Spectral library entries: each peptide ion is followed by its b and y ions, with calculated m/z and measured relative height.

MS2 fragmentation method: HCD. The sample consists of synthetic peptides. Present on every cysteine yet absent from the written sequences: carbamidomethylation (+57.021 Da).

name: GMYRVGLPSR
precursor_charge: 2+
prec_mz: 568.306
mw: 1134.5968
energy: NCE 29
Ion m/z|Rel. Int.|annotation
175.119|829|y1+
189.069|57|b2+
352.133|69|b3+
359.204|444|y3+
437.734|98|b8++
508.234|276|b4+
529.309|737|y5+
607.302|82|b5+
628.378|783|y6+
777.408|1000|b7+
961.492|441|b9+
//

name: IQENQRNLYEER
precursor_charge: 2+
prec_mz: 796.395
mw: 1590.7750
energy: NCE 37
Ion m/z|Rel. Int.|annotation
175.119|870|y1+
242.150|331|b2+
304.162|1000|y2+
371.193|62|b3+
433.204|126|y3+
442.223|55|b7++
485.235|13|b4+
490.251|22|y7++
498.765|18|b8++
554.281|68|y8++
596.267|250|y4+
611.302|273|y9++
613.294|25|b5+
675.823|21|y10++
709.339|158|b11++
709.352|158|y5+
739.853|54|y11++
769.395|122|b6+
823.394|307|y6+
883.438|153|b7+
996.522|87|b8+
1159.585|107|b9+
1288.628|335|b10+
1417.671|147|b11+
//

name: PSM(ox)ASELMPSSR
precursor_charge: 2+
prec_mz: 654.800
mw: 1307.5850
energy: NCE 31
Ion m/z|Rel. Int.|annotation
175.119|101|y1+
185.092|468|b2+
262.151|47|y2+
332.127|150|b3+
349.183|23|y3+
403.165|114|b4+
446.236|1000|y4+
490.197|23|b5+
562.757|37|y10++
577.276|301|y5+
606.273|36|y11++
619.239|52|b6+
690.360|322|y6+
732.323|51|b7+
819.403|264|y7+
863.364|75|b8+
906.435|525|y8+
977.472|489|y9+
1124.507|266|y10+
1211.539|360|y11+
//

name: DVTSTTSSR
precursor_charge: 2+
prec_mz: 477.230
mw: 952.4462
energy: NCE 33
Ion m/z|Rel. Int.|annotation
175.119|219|y1+
215.103|299|b2+
262.151|38|y2+
316.150|35|b3+
349.183|65|y3+
450.231|224|y4+
551.278|362|y5+
638.310|489|y6+
739.358|1000|y7+
//

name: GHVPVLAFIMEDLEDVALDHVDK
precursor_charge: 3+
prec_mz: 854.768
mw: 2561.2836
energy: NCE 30
Ion m/z|Rel. Int.|annotation
147.113|192|y1+
195.088|1000|b2+
294.156|749|b3+
337.703|37|b7++
411.237|63|b8++
498.267|169|y4+
533.299|51|b10++
603.361|51|b6+
613.294|118|y5+
674.398|154|b7+
726.378|195|y6+
797.415|248|y7+
821.467|328|b8+
896.484|155|y8+
934.551|130|b9+
1011.511|176|y9+
1065.591|74|b10+
1135.075|162|y20++
1140.553|227|y10+
1184.609|60|y21++
1253.637|69|y11+
1309.661|62|b12+
1497.707|51|y13+
//

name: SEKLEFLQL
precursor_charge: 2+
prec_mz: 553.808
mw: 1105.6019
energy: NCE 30
Ion m/z|Rel. Int.|annotation
132.102|235|y1+
217.082|95|b2+
260.160|273|y2+
345.177|69|b3+
367.690|74|b6++
373.245|41|y3+
424.232|99|b7++
458.261|133|b4+
488.261|49|b8++
520.313|24|y4+
587.304|275|b5+
734.372|1000|b6+
847.456|624|b7+
890.535|89|y7+
975.515|164|b8+
//

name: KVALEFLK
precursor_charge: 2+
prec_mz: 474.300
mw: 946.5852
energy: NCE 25
Ion m/z|Rel. Int.|annotation
147.113|214|y1+
228.171|109|b2+
260.197|68|y2+
299.208|25|b3+
407.265|124|y3+
412.292|23|b4+
536.308|74|y4+
541.334|59|b5+
649.392|111|y5+
688.403|123|b6+
720.429|1000|y6+
801.487|208|b7+
819.497|667|y7+
//

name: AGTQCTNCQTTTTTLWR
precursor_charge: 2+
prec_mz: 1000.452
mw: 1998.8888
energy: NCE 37
Ion m/z|Rel. Int.|annotation
129.066|250|b2+
175.119|1000|y1+
230.114|495|b3+
358.172|196|b4+
361.198|677|y2+
474.282|422|y3+
575.330|561|y4+
676.378|493|y5+
777.425|539|y6+
878.473|825|y7+
979.521|908|y8+
1107.579|687|y9+
1267.610|740|y10+
1381.653|619|y11+
1482.701|544|y12+
1642.731|310|y13+
//

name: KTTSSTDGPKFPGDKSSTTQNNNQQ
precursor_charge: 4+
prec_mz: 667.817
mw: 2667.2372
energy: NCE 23
Ion m/z|Rel. Int.|annotation
147.076|1000|y1+
230.150|29|b2+
275.135|193|y2+
389.178|51|y3+
502.256|56|b10++
545.606|36|b16+++
574.616|89|b17+++
575.791|269|b11++
608.299|237|b18+++
624.317|41|b12++
641.981|170|b19+++
652.828|67|b13++
684.668|771|b20+++
710.341|153|b14++
721.336|154|b7+
722.682|279|b21+++
760.696|163|b22+++
778.358|45|b8+
798.710|123|b23+++
841.397|131|b24+++
//

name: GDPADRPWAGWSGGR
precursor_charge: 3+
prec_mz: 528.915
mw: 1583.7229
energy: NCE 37
Ion m/z|Rel. Int.|annotation
173.056|66|b2+
175.119|207|y1+
188.601|14|y4++
232.140|27|y2+
289.162|78|y3+
376.194|344|y4+
487.236|41|y9++
562.273|115|y5+
565.286|340|y10++
619.295|250|y6+
622.800|307|y11++
658.318|1000|y12++
690.332|106|y7+
706.845|448|y13++
876.411|44|y8+
973.464|230|y9+
//

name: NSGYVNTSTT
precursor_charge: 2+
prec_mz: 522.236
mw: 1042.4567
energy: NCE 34
Ion m/z|Rel. Int.|annotation
120.066|1000|y1+
202.082|942|b2+
221.113|642|y2+
259.104|498|b3+
422.167|471|b4+
521.235|235|b5+
635.278|116|b6+
736.326|62|b7+
//

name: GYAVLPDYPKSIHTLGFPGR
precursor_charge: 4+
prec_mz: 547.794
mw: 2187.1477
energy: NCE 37
Ion m/z|Rel. Int.|annotation
165.100|11|y3++
175.119|138|y1+
221.092|1000|b2+
232.140|29|y2+
292.129|497|b3+
323.687|13|y6++
329.193|418|y3+
374.211|11|y7++
391.198|39|b4+
437.251|15|y12+++
442.741|120|y8++
476.262|165|y4+
491.605|38|y13+++
499.283|32|y9++
504.282|15|b5+
529.947|12|y14+++
533.283|948|y5+
542.799|86|y10++
562.298|337|y15+++
596.306|27|b11++
599.993|44|y16+++
606.846|144|y11++
646.367|969|y6+
655.372|831|y12++
736.904|443|y13++
747.415|731|y7+
794.418|186|y14++
828.443|13|b15++
842.944|438|y15++
884.474|507|y8+
899.486|35|y16++
997.558|193|y9+
1084.590|340|y10+
1212.685|85|y11+
1309.738|199|y12+
1472.801|12|y13+
//